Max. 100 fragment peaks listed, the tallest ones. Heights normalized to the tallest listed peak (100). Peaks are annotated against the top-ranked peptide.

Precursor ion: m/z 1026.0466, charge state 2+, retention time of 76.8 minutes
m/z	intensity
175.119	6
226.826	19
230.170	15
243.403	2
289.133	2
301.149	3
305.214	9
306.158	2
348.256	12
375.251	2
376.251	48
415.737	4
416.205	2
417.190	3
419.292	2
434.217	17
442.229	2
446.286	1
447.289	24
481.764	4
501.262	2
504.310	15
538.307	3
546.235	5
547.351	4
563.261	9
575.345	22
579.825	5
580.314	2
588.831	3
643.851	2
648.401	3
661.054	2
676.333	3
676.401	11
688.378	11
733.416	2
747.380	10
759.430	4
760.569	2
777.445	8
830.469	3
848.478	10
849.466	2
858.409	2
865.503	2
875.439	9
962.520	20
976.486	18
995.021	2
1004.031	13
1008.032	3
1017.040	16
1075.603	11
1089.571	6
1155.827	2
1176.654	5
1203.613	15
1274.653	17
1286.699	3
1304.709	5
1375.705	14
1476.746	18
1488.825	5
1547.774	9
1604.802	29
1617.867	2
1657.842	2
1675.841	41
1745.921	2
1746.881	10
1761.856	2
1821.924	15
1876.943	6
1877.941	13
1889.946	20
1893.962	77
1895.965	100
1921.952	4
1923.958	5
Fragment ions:
ion	m/z
y1 +R	175.119
y2 +M	306.158
y3 +Q	434.217
y4 +E	563.261
y6 +AI	747.380
y7 +Q	875.439
y8 +T	976.486
y9 +I	1089.571
y10 +N	1203.613
y11 +A	1274.653
y12 +T	1375.705
y13 +T	1476.746
y14 +A	1547.774
y15 +G	1604.802
y16 +A	1675.841
b1 +[TMTpro]-A	376.251
b2 +A	447.289
b3 +G	504.310
b4 +A	575.345
b5 +T	676.401
b6 +T	777.445
b7 +A	848.478
b8 +N	962.520
b9 +I	1075.603
b10 +T	1176.654
b11 +Q	1304.709
b13 +AI	1488.825
b14 +E	1617.867
b15 +Q	1745.921
y2-NH3	289.133
y3-H2O	416.205
y3-NH3	417.190
y4-NH3	546.235
y7-NH3	858.409
y16-H2O	1657.842
b6-H2O	759.430
b7-H2O	830.469
b11-H2O	1286.699
a1	348.256
a2	419.292
a4	547.351
a5	648.401
prec-H2O++	1017.040
int. TQA	301.149
int. QAIE	442.229
intact tag	305.214
Peptide candidates:
- [TMTpro]-AAGATTANITQAIEQMR, probability 0.99
Modified residues: a TMTpro tag on the N-terminus
Chemical formula: C79[13C]7H148N24[15N]2O29S
Calculated monoisotopic mass: 2050.0802 Da
Matched intensity: 57%
Backbone bonds with an ion: 15 of 16
Stretches of unproven order: A12-I13

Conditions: Digestion enzyme: trypsin. The instrument in this experiment was Orbitrap Fusion Lumos.